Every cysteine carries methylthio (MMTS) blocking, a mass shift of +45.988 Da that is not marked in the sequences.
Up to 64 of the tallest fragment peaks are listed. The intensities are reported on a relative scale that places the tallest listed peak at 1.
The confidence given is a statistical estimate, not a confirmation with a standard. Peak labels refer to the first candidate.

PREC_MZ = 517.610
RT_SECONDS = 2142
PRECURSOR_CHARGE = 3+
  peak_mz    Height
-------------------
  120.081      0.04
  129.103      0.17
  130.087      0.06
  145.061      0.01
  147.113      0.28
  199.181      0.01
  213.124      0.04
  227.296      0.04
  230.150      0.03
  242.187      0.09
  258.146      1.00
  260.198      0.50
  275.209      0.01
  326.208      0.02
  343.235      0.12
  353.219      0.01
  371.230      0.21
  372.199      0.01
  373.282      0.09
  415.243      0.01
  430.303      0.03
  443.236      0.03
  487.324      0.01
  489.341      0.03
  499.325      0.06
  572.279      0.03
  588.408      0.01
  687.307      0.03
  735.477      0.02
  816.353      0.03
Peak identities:
y_1 147.113
y_2 275.209
y_4 489.341
y_5 588.408
y_6 735.477
b_3 372.199
b_4 443.236
b_5 572.279
b_6 687.307
b_7 816.353
y_1-H2O 129.103
y_1-NH3 130.087
a_4 415.243
imm(F) 120.081
Shortlist:
1) RTNAEN[Deamidated]EFVTIKK, 99%
Mods: deamidation on N6
Calculated mass: 1549.8100 Da
Share of listed intensity explained: 25%
Bonds covered: 9 of 12
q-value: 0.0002
Protein: Keratin, type II cytoskeletal 1 (KRT1, P04264)
Taxon: Homo sapiens
Precursor neutral mass: 1549.808 Da
Order not shown by the fragments: R1-N3, T10-I11

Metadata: Source species: Arabidopsis thaliana. Sample conditions: strain: Col-0; material: seedlings, 7-day-old; extract: streptavidin pull-down of biotinylated proteins, on-bead trypsin digest. Digestion was done with trypsin. The measurements used Orbitrap Exploris 480 as the mass spectrometer and HCD for fragmentation.